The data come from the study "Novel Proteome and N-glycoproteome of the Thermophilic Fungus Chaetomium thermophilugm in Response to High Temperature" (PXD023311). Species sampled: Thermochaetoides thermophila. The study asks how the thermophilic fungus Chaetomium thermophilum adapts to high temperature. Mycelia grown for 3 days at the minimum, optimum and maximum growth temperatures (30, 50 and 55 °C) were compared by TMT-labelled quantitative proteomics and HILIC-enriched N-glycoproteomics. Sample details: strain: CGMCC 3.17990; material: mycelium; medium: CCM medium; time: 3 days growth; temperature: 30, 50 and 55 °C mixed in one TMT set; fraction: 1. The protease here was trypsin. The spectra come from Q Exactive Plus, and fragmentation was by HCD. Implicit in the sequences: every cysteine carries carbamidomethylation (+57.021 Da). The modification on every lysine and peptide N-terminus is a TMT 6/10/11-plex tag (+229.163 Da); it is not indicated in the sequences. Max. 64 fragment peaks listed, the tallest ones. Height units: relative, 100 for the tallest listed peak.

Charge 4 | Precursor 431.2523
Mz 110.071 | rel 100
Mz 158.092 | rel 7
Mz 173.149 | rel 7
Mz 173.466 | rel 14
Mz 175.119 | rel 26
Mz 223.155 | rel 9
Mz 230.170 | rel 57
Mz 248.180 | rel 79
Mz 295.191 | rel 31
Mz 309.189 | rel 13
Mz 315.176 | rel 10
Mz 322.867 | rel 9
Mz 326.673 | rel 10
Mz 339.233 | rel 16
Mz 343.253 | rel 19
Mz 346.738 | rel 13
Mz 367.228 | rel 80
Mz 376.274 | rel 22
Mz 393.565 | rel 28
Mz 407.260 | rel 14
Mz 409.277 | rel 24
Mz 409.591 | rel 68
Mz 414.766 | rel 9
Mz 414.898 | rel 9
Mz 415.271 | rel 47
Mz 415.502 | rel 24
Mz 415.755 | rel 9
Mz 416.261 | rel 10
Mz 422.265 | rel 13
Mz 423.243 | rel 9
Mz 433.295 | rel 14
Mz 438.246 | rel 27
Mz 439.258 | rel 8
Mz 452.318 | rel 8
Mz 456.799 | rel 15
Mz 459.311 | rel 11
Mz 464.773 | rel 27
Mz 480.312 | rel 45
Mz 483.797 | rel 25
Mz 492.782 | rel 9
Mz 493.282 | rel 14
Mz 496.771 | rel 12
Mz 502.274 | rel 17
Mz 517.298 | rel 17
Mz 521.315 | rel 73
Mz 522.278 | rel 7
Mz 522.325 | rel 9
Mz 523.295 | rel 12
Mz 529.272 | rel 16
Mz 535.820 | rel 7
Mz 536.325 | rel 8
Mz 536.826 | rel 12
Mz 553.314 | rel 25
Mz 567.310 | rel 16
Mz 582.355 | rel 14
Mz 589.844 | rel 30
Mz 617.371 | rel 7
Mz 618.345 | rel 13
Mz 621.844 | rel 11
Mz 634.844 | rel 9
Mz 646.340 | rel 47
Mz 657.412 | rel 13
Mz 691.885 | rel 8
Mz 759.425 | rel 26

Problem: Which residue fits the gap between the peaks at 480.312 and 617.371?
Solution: The gap is 137.059, which matches histidine (H), residue mass 137.059.

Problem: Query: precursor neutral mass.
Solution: Taking the proton mass 1.00728 off the m/z and then multiplying by 4 gives 1720.980 Da.

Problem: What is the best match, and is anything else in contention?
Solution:
1. HIHIDRPTM(ox)K [99%]

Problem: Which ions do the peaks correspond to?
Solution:
110.071	imm(H)
230.170	cleaved tag
309.189	b3²⁺
339.233	a1
367.228	b1
376.274	y1
407.260	y5-CH4SO²⁺
414.898	y8³⁺
423.243	b5²⁺
439.258	y5²⁺
452.318	a2
459.311	y2-CH4SO
464.773	y6-CH4SO²⁺
480.312	b2
492.782	b6-NH3²⁺
496.771	y6²⁺
521.315	y7-CH4SO²⁺
522.278	internal HIDR
553.314	y7²⁺
589.844	y8-CH4SO²⁺
617.371	b3
621.844	y8²⁺
657.412	y4-CH4SO